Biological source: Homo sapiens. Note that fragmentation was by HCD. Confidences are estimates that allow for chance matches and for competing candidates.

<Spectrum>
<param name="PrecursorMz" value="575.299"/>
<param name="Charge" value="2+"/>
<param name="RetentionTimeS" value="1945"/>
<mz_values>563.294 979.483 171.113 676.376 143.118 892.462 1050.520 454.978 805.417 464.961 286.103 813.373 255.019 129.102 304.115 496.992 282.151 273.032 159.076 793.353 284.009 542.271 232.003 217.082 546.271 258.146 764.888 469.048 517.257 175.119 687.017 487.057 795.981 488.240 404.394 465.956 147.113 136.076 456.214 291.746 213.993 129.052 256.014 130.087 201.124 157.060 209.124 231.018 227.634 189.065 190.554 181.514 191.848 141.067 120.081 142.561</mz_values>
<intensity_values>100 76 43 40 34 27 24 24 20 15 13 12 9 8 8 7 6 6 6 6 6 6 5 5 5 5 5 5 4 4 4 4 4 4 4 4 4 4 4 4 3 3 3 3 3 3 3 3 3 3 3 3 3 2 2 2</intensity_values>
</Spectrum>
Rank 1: VASSELPQYR
Confidence: 99%
Modified residues: none
Theoretical neutral mass: 1148.5826 Da
Protein: Leucine-rich repeat-containing protein 49 (LRRC49, Q8IUZ0)
Location: 550-559
Measured neutral mass: 1148.583 Da
Ion assignments: y1 = 175.119 | y4 = 563.294 | y5 = 676.376 | y6 = 805.417 | y7 = 892.462 | y8 = 979.483 | y9 = 1050.520 | b2 = 171.113 | b3 = 258.146 | y4-NH3 = 546.271 | y9-NH3++ = 517.257 | b5-H2O = 456.214 | a2 = 143.118 | internal-AS-H2O = 141.067 | internal-AS = 159.076 | internal-SE = 217.082 | internal-SSE-H2O = 286.103 | internal-SSE = 304.115 | imm. Y = 136.076